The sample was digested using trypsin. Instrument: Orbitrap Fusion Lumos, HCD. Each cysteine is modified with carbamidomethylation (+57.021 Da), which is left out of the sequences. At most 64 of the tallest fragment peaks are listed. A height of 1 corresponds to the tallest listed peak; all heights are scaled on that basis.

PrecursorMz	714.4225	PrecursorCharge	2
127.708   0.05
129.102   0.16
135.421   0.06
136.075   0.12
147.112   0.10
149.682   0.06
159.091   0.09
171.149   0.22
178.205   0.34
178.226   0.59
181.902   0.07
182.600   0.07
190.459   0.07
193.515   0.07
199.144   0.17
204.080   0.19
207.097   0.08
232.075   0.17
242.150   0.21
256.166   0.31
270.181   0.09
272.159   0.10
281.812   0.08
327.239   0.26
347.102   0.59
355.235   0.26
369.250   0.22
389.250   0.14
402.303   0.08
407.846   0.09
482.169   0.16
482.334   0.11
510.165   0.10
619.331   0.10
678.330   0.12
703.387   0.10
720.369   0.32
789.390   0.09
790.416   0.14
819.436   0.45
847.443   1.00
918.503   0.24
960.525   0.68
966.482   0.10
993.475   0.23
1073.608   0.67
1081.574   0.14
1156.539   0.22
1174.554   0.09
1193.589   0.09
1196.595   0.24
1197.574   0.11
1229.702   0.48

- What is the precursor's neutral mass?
  The calculation (m/z − 1.00728) × 2 returns 1426.830 Da.

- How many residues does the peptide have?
  It has 12 residues.

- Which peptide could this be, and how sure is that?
  VVGVLLGSWQK(+114.04)K
Assignment confidence: 99%

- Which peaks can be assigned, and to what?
  147.112 y1, 389.250 y2, 703.387 y4, 790.416 y5, 847.443 y6, 960.525 y7, 1073.608 y8, 1229.702 y10, 199.144 b2, 256.166 b3, 355.235 b4, 129.102 y1-H2O, 171.149 a2, 327.239 a4, 270.181 internal GVL, 369.250 internal VGVL, 159.091 W immonium

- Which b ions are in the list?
  b2, b3 and b4.

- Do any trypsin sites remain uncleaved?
  No missed cleavages.